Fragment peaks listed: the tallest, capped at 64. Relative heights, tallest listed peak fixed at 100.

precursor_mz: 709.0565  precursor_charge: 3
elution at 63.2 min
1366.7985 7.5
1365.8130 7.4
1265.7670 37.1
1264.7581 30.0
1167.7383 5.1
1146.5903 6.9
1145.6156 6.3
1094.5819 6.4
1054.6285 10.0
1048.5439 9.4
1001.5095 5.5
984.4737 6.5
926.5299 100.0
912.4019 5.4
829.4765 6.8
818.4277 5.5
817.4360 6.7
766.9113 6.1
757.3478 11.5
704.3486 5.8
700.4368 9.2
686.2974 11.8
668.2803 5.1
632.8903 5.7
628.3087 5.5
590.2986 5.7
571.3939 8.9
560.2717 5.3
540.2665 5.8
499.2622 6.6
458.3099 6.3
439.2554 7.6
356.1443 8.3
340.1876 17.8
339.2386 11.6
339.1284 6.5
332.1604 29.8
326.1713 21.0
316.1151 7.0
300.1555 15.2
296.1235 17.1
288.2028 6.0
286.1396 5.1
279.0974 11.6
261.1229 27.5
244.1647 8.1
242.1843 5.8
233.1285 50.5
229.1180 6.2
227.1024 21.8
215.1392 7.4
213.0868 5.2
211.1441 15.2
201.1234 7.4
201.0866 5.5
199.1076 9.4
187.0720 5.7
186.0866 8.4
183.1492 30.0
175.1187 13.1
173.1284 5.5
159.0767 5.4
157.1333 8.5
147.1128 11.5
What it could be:
1) PYAIDAETPLKPEELAVLR: very high, 99%
Monoisotopic mass: 2124.1467 Da
Precursor mass error: +0.5 ppm
Matched intensity: 65%
Backbone bonds with an ion: 13 of 18
Protein: Mitochondrial fission 1 protein (MMYC01_200989, A0A175WEE6)
Protein positions: 5-23
Protein's organism: Madurella mycetomatis
Measured neutral mass: 2124.148 Da
Specificity: one end was not made by the enzyme
Residues whose order the peaks leave open: P1-Y2, I4-D5, A6-E7, P9-L10, A16-V17
Assigned peaks:
  175.1187 y1
  288.2028 y2
  458.3099 y4
  571.3939 y5
  700.4368 y6
  829.4765 y7
  926.5299 y8
  1054.6285 y9
  1264.7581 y11
  632.8903 y11++
  1365.8130 y12
  261.1229 b2
  332.1604 b3
  560.2717 b5
  233.1285 a2
  159.0767 internal DA-CO
  183.1492 internal PL-CO
  187.0720 internal DA
  199.1076 internal TP
  201.0866 internal AE
  201.1234 internal ID-CO
  211.1441 internal PL
  227.1024 internal PE
  229.1180 internal ID
  242.1843 internal LK
  300.1555 internal AID
  316.1151 internal DAE
  339.2386 internal PLK
  356.1443 internal PEE
  540.2665 internal PEELA
  1265.7670 y11 isotope

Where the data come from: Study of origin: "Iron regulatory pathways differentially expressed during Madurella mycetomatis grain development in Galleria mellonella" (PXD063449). Source organism: Madurella mycetomatis. Madurella mycetomatis grain formation was studied in a Galleria mellonella larval infection model by transcriptomics. Conditions of this sample: strain: MM55; material: mycelia; treatment: iron limitation; time: 7 days; medium: iron-deplete yeast nitrogen base with glucose and glutamine, pH 6.5; extract: SDS lysate, FASP tryptic digest. Digestion protease: trypsin. Instrument: Q Exactive, HCD.